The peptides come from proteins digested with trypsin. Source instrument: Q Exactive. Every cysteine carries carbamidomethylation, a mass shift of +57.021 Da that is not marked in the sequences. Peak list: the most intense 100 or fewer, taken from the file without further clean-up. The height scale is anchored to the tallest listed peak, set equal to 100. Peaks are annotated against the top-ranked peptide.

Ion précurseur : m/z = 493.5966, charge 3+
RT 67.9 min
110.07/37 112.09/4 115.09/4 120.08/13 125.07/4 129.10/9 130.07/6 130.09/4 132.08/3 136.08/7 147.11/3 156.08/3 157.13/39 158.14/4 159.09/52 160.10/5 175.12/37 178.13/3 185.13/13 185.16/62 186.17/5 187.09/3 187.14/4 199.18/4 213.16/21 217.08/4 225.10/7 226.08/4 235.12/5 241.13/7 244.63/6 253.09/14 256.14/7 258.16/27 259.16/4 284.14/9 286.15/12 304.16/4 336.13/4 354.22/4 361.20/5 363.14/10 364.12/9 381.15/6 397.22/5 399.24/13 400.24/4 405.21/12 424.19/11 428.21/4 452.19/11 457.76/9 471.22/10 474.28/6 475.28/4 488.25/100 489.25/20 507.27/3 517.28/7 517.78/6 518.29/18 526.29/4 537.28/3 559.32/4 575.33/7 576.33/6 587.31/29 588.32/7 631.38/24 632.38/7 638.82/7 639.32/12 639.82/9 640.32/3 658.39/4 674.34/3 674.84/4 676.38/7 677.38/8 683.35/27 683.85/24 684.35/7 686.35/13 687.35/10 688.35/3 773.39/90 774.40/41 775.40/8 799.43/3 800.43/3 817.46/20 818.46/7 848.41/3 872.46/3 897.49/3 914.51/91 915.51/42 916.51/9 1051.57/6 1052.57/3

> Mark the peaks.
175.12 y1 +R, 304.16 y2 +E, 405.21 y3 +T, 518.29 y4 +L, 631.38 y5 +L, 817.46 y6 +W, 914.51 y7 +P, 457.76 y7^2+, 1051.57 y8 +H, 526.29 y8^2+, 683.35 y11^2+ +AQD, 185.13 b2 +LA, 428.21 b4 +QD, 848.41 b7 +HPW, 800.43 y6-NH3, 897.49 y7-NH3, 517.28 y8-H2O^2+, 638.82 y10-H2O^2+, 639.32 y10-NH3^2+, 674.34 y11-H2O^2+, 674.84 y11-NH3^2+, 157.13 a2, 225.10 int. DH-CO, 235.12 int. HP, 253.09 int. DH, 256.14 int. PW-CO, 284.14 int. PW, 381.15 int. QDH, 397.22 int. PWL, 452.19 int. AQDH, 110.07 Imm-H, 112.09 Imm-R-NH3, 159.09 Imm-W, 158.14 a2 13C, 160.10 Imm-W 13C, 517.78 y8-H2O^2+ 13C, 632.38 y5 13C, 639.82 y10-NH3^2+ 13C, 640.32 y10-NH3^2+ 13C2, 683.85 y11^2+ 13C, 684.35 y11^2+ 13C2, 818.46 y6 13C, 915.51 y7 13C, 916.51 y7 13C2, 1052.57 y8 13C

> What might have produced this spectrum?
LAQDHPWLLTER
Posterior probability: 0.99
Likely interfering peptide: ITREEGITTLWR [z=3] - 361.20 y2, 474.28 y3, 575.33 y4, 676.38 y5, 686.35 b6, 799.43 b7